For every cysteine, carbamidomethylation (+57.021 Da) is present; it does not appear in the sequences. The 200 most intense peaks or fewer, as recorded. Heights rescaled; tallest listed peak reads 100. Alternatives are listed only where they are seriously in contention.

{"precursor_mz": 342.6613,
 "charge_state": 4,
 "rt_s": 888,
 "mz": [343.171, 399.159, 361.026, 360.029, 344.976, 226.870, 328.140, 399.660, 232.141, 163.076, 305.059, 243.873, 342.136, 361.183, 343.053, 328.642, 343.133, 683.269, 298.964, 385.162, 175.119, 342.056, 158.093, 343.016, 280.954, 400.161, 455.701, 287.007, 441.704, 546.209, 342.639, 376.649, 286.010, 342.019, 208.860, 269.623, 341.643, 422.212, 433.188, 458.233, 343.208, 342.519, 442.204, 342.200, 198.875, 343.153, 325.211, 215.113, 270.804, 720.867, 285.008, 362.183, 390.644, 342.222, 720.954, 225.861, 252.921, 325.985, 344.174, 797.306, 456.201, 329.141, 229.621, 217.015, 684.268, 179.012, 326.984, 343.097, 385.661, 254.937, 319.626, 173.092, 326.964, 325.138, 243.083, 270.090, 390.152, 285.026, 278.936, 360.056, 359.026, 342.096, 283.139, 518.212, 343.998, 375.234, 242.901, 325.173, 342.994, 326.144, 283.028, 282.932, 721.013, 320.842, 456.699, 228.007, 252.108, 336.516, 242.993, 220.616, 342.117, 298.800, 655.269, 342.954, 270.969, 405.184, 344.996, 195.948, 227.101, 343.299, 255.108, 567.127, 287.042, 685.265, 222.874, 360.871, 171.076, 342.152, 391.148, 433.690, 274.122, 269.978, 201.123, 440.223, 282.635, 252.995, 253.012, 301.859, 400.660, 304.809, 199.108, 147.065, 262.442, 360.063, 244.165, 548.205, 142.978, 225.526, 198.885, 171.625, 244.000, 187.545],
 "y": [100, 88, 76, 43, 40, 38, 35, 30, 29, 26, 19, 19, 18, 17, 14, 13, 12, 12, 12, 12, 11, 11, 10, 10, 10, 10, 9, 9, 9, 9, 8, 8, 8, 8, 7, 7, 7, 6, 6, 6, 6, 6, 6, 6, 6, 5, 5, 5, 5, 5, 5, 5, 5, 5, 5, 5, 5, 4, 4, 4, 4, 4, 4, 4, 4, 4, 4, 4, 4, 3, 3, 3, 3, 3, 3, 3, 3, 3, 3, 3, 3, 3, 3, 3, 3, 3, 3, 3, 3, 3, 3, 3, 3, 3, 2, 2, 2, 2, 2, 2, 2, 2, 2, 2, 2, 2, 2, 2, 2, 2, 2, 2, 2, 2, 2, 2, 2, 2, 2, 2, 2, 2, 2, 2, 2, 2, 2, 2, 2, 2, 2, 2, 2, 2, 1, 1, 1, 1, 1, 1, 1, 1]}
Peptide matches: {"DRNCHNLPEGR": 0.99}
Monoisotopic mass: 1366.6160 Da
Matched intensity: 34%
Cleavages seen: 7 of 10
Residues whose order the peaks leave open: D1-C4
Ion assignments:
343.171  y3-H2O
399.159  b6++
399.660  b6++ M+1
232.141  y2
361.183  y3
683.269  b5
175.119  y1
158.093  y1-NH3
400.161  b6++ M+2
455.701  b7++
546.209  b4
458.233  y4
215.113  y2-NH3
362.183  y3 M+1
390.644  b6-NH3++
797.306  b6
456.201  b7++ M+1
229.621  y4++
684.268  b5 M+1
390.152  b6-H2O++
518.212  a4
456.699  b7++ M+2
220.616  y4-H2O++
655.269  a5
255.108  b2-NH3
685.265  b5 M+2
391.148  b6-NH3++ M+1
440.223  y4-H2O
400.660  b6++ M+3

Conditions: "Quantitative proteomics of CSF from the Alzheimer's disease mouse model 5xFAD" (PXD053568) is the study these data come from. Origin (species): Mus musculus. 5 µL CSF digested with LysC/trypsin in ammonium bicarbonate with deoxycholate, reduced and alkylated, STAGE-tip C18 desalting; EASY-nLC 1000, 120 min gradient, Q Exactive HF, DDA and DIA; label-free quantification. The sample: material: cerebrospinal fluid. Digestion enzyme: trypsin. Precursors were fragmented using HCD; instrument: Q Exactive HF.